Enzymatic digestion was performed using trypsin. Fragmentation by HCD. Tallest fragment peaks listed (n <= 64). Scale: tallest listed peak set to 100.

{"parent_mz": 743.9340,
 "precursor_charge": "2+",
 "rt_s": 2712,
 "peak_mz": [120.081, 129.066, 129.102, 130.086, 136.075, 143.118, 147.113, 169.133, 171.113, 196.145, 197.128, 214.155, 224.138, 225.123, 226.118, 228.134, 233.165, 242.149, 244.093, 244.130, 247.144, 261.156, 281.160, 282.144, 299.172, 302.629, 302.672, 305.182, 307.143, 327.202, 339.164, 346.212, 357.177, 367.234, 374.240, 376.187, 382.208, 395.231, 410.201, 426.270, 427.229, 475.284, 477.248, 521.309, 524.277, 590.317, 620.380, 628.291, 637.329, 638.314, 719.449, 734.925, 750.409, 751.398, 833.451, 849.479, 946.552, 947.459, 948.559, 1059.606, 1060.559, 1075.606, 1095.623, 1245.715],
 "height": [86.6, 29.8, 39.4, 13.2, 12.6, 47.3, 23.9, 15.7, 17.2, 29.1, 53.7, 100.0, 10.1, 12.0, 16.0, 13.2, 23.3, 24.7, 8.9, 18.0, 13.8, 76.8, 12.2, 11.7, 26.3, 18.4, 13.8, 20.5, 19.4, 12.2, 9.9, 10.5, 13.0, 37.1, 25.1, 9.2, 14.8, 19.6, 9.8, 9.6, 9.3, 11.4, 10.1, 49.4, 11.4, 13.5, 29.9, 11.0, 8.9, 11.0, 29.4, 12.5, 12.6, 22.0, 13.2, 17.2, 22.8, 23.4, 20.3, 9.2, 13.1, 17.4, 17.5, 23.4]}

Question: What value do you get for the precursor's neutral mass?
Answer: Applying (m/z − 1.00728) × 2 yields 1485.853 Da.

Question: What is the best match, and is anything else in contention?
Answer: QIGIENIVVFINK
ID confidence: high

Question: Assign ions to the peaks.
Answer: 214.155 is a2 | 120.081 is imm(F) | 261.156 is y2 | 521.309 is y4 | 143.118 is int. IG-CO | 129.102 is y1-H2O | 620.380 is y5 | 719.449 is y6 | 299.172 is b3 | 374.240 is y3 | 242.149 is b2 | 147.113 is y1 | 1245.715 is y11 | 751.398 is b7-NH3 | 948.559 is b9-H2O | 395.231 is b4-NH3 | 244.130 is y2-NH3 | 1095.623 is b10-H2O | 1075.606 is y9 | 171.113 is int. IG | 849.479 is b8-H2O | 247.144 is int. VF | 228.134 is int. NI | 130.086 is y1-NH3 | 357.177 is int. IEN | 750.409 is b7-H2O | 734.925 is p-H2O 2+ | 281.160 is b3-H2O | 327.202 is int. NIV | 225.123 is b2-NH3 | 282.144 is b3-NH3 | 524.277 is b5-NH3 | 638.314 is b6-NH3 | 346.212 is int. VVF | 224.138 is b2-H2O | 339.164 is int. IEN-H2O | 426.270 is int. NIVV | 637.329 is b6-H2O | 244.093 is int. EN